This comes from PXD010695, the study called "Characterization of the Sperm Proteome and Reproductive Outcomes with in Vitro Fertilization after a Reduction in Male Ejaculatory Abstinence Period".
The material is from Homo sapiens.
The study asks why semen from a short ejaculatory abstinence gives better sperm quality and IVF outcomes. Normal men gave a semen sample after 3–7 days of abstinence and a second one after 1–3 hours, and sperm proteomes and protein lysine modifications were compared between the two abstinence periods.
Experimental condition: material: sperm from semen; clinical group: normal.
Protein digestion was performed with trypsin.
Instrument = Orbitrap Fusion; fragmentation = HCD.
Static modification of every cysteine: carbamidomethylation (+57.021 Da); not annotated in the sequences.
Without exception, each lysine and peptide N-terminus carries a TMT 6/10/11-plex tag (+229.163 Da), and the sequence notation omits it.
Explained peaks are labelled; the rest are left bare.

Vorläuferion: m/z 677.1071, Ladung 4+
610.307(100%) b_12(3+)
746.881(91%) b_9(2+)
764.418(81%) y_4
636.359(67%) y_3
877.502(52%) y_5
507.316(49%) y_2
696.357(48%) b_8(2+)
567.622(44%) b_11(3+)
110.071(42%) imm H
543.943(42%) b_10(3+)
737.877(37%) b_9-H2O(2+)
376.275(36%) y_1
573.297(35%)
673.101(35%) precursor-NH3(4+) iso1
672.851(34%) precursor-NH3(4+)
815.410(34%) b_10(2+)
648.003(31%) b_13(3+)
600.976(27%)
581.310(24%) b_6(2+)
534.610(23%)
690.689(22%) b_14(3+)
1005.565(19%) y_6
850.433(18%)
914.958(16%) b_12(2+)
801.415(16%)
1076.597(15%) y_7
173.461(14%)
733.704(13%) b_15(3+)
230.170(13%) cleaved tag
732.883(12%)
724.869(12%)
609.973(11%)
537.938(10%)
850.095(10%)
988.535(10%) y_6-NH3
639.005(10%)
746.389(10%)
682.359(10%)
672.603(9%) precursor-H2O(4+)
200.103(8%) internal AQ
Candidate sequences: {"ESNEKDTETHAQLQEMK": "confident, 99%"}
PTMs: only the fixed ones; Chemical formula: C105[13C]12H192N27[15N]3O40S; Explained intensity: 82%; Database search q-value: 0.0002; From protein: Coiled-coil domain-containing protein 136 (CCDC136, Q96JN2); Protein positions: 469-485; Organism: Homo sapiens; Precursor neutral mass: 2704.399 Da; Order not fixed by the main ion series: E1-D6, T7-E8